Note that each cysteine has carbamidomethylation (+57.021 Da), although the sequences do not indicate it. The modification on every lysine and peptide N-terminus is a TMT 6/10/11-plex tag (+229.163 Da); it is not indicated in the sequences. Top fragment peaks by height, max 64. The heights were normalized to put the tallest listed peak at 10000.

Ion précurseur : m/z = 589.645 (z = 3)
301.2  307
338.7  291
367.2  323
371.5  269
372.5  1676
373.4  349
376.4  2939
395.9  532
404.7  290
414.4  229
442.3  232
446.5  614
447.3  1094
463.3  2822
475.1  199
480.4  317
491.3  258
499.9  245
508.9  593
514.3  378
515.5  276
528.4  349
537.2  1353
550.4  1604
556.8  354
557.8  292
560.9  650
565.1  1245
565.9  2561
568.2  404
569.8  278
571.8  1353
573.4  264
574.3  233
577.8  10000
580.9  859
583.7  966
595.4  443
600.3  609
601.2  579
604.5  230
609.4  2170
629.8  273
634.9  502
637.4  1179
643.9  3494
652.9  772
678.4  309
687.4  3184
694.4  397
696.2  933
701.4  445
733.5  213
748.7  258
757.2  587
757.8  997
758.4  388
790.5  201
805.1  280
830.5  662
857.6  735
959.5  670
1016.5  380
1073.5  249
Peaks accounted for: 463.3 is y2, 550.4 is y3, 637.4 is y4, 694.4 is y5, 404.7 is y7++, 414.4 is b2, 701.4 is b5, 830.5 is b6, 959.5 is b7, 480.4 is b7++, 1016.5 is b8, 508.9 is b8++, 1073.5 is b9, 537.2 is b9++, 565.9 is b10++, 609.4 is b11++, 652.9 is b12++, 696.2 is b13++, 643.9 is b12-H2O++, 687.4 is b13-H2O++, 376.4 is y1 or y6++, 583.7 is precursor-H2O+++
ID: LATGEEEGGGSSSK
Confidence: secure, 99%
Not ruled out: none found
Elemental formula: C67[13C]8H125N17[15N]2O29 | Monoisotopic mass: 1765.9100 Da | Explained intensity: 49% | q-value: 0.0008 | Taxon: Homo sapiens | Order taken from the database: L1-A2, T3-E5

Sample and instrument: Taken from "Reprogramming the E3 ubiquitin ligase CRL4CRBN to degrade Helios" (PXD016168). The sample under study is from Homo sapiens. Proteolytic enzyme: trypsin. Setup: Orbitrap Fusion Lumos, CID. MS2 resolution: low (0.5 m/z tolerance).